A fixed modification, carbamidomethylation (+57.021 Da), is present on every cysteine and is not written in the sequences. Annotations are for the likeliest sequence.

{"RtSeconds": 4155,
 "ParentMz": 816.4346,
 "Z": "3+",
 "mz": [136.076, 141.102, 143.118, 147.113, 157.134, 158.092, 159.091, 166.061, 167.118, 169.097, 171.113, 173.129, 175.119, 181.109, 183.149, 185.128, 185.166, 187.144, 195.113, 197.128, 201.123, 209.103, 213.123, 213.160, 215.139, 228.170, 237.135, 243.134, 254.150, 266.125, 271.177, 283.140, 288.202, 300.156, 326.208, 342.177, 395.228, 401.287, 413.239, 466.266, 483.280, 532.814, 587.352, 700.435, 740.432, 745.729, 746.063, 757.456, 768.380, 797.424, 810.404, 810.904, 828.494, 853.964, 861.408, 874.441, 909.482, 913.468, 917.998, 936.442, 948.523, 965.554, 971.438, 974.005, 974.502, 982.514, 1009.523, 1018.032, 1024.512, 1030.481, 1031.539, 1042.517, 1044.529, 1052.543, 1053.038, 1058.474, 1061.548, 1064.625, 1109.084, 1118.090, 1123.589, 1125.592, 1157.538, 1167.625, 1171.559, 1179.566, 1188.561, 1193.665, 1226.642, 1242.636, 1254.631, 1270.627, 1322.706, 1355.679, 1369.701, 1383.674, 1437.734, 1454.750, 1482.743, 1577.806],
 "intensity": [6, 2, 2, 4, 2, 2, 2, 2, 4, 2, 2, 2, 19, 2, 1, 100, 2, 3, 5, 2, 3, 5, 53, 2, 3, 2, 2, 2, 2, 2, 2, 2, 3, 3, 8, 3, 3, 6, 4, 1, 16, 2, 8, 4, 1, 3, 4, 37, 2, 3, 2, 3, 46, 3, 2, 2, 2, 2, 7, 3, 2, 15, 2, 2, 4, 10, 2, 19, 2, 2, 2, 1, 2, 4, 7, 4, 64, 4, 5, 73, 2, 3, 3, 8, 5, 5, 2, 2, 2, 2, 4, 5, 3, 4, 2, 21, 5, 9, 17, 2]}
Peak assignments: y(1) = 175.119, y(2) = 288.202, y(3) = 401.287, y(5) = 587.352, y(6) = 700.435, y(7) = 757.456, y(8) = 828.494, y(9) = 965.554, y(9)^2 = 483.280, y(10) = 1064.625, y(10)^2 = 532.814, y(11) = 1193.665, y(12) = 1322.706, y(13) = 1437.734, y(14)^2 = 797.424, y(15)^2 = 853.964, y(16)^2 = 917.998, y(17)^2 = 982.514, y(18)^2 = 1018.032, y(19)^2 = 1061.548, y(20)^2 = 1118.090, y(20)^3 = 745.729, y(21)^2 = 1167.625, b(2) = 213.123, b(3) = 326.208, b(4) = 413.239, b(10) = 1125.592, b(11) = 1254.631, b(12) = 1383.674, b(13) = 1482.743, b(14)^2 = 810.404, b(16)^2 = 874.441, y(1)-NH3 = 158.092, y(2)-NH3 = 271.177, y(7)-NH3 = 740.432, y(9)-NH3 = 948.523, y(16)-NH3^2 = 909.482, y(17)-NH3^2 = 974.005, y(18)-NH3^2 = 1009.523, y(19)-H2O^2 = 1052.543, y(19)-NH3^2 = 1053.038, y(20)-H2O^2 = 1109.084, b(2)-H2O = 195.113, b(4)-H2O = 395.228, b(5)-H2O = 466.266, a(2) = 185.128, a(11) = 1226.642, a(12) = 1355.679, a(13) = 1454.750, internal GL-CO = 143.118, internal GL = 171.113, internal LS-CO = 173.129, internal HA-CO = 181.109, internal VL-CO = 185.166, internal LS = 201.123, internal HA = 209.103, internal VL = 213.160, internal EL-CO = 215.139, internal VH = 237.135, internal EL = 243.134, internal HAG = 266.125, internal LGE = 300.156, y(20)^3+i = 746.063, b(14)^2+i = 810.904, y(17)-NH3^2+i = 974.502
Peptide: [+42.0106]-AVLSAEQLRDEEVHAGLGELLR [0.99]
Modifications: acetylation on the N-terminus; Bonds covered: 20 of 21; Source protein: Serpin H1 (SERPINH1, P50454); Location: 95-116; Taxon: Homo sapiens; Observed mass: 2446.282 Da; Residues the ladder does not order: G18-E19

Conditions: The origin of the sample is Homo sapiens. Conditions of this sample: clinical group: histologically normal; time: fetal; material: heart; extract: SDS-PAGE gel protein fractionation; method: gel fractionation, LTQ Orbitrap Velos; fraction: 16. Peptides were generated by digestion with trypsin. Fragmentation technique: HCD.